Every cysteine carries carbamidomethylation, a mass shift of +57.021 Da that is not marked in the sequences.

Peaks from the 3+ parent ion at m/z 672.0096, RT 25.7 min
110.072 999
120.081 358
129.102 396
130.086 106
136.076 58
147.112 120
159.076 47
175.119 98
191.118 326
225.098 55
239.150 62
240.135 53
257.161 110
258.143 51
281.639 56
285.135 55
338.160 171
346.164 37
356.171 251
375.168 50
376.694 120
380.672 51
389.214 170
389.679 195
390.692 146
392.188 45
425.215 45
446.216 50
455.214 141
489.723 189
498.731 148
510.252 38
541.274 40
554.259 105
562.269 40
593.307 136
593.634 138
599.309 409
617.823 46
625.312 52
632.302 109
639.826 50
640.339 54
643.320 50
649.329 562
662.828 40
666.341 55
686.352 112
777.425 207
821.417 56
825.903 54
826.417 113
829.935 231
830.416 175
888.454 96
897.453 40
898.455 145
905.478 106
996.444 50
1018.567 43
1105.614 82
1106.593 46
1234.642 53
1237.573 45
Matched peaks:
  147.112 y1
  389.214 y3
  649.329 y5
  777.425 y6
  905.478 y7
  1018.567 y8
  1234.642 y10
  617.823 y10++
  686.352 y11++
  829.935 y14++
  898.455 y15++
  599.309 y15+++
  356.171 b3
  643.320 b6
  390.692 b7++
  455.214 b8++
  996.444 b9
  498.731 b9++
  129.102 y1-H2O
  130.086 y1-NH3
  257.161 y2-H2O
  258.143 y2-NH3
  632.302 y5-NH3
  888.454 y7-NH3
  821.417 y14-NH3++
  338.160 b3-H2O
  625.312 b6-H2O
  489.723 b9-H2O++
  191.118 a2
  225.098 internal HS
  285.135 internal FH
  375.168 internal PYN
  425.215 internal HSSL
  110.072 imm. H
  120.081 imm. F
  136.076 imm. Y
Plausible peptides:
* AFHSSLHESIQKPYNQK, 0.99
Modifications: none; Calculated mass: 2013.0068 Da; Mass error: +0.1 ppm; Matched intensity: 75%; Protein's organism: Homo sapiens; Precursor neutral mass: 2013.007 Da

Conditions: Sample species: Homo sapiens. Recorded for this sample: material: tumor tissue; clinical group: adamantinomatous craniopharyngioma. The proteins were cleaved with trypsin. Tandem mass spectra were obtained on Q Exactive Plus by means of HCD fragmentation.